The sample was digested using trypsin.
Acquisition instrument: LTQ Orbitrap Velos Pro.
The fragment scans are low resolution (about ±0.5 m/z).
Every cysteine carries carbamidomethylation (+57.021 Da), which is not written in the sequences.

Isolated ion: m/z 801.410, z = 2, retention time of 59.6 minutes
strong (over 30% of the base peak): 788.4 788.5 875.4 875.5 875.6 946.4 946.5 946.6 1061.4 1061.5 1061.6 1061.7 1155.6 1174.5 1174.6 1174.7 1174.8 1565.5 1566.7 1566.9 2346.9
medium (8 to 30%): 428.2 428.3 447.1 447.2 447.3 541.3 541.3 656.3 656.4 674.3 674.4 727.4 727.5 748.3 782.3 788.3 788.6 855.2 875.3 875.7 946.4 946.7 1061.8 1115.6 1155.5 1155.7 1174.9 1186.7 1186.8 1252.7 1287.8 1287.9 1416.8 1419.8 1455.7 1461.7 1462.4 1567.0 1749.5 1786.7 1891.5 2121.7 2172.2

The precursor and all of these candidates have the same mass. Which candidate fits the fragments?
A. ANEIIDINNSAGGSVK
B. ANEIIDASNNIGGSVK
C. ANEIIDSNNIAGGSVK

(B)
b and y ions matched: 11 for A, 15 for B and 11 for C.

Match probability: 99%
Peak labels: 447.2 [y5], 674.3 [y7], 788.4 [y8], 875.5 [y9], 946.5 [y10], 1061.6 [y11], 1174.7 [y12], 1287.8 [y13], 1416.8 [y14], 428.3 [b4], 541.3 [b5], 656.3 [b6], 727.4 [b7], 1155.6 [b11], 1455.7 [b15], 1252.7 [b13-NH3]